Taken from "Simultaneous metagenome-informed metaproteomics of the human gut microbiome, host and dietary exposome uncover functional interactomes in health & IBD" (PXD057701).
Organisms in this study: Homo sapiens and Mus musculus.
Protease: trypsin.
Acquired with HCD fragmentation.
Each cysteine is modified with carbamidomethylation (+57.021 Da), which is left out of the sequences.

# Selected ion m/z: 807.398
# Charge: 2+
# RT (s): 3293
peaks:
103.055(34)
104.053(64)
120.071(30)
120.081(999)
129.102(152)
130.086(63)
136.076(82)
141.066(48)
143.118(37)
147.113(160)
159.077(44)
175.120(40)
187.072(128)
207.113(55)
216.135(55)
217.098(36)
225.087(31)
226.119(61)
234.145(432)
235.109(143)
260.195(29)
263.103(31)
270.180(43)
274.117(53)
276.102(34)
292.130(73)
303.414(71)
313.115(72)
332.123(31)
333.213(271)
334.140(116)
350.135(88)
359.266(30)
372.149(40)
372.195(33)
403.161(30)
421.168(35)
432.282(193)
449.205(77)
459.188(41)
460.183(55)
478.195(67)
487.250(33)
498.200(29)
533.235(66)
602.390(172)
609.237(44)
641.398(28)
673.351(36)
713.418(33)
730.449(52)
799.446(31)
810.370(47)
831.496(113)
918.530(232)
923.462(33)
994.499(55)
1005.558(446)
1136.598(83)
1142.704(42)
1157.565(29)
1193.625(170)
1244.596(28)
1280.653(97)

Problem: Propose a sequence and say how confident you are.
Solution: ADFSGMSSTQGLVVSK (confidence 99%)

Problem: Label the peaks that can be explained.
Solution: y1 = 147.113, y2 = 234.145, y3 = 333.213, y4 = 432.282, y6 = 602.390, y7 = 730.449, y8 = 831.496, y9 = 918.530, y10 = 1005.558, y11 = 1136.598, y12 = 1193.625, y13 = 1280.653, b2 = 187.072, b3 = 334.140, b4 = 421.168, b5 = 478.195, b6 = 609.237, y1-H2O = 129.102, y1-NH3 = 130.086, y2-H2O = 216.135, y7-NH3 = 713.418, b4-H2O = 403.161, b5-H2O = 460.183, a2 = 159.077, int(FS-CO) = 207.113, int(FS-H2O) = 217.098, int(FS) = 235.109, int(DF) = 263.103, int(GLV) = 270.180, int(FSG-H2O) = 274.117, int(SGM) = 276.102, int(FSG) = 292.130, int(DFS-H2O) = 332.123, int(DFS) = 350.135, immonium M = 104.053, immonium F = 120.081

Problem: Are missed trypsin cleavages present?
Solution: No missed cleavages.

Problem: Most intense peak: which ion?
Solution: m/z 120.081 is due to immonium F, that is, the immonium ion of phenylalanine.

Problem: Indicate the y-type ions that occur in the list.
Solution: y1, y2, y3, y4, y6, y7, y8, y9, y10, y11, y12 and y13.

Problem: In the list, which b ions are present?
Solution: b2, b3, b4, b5 and b6.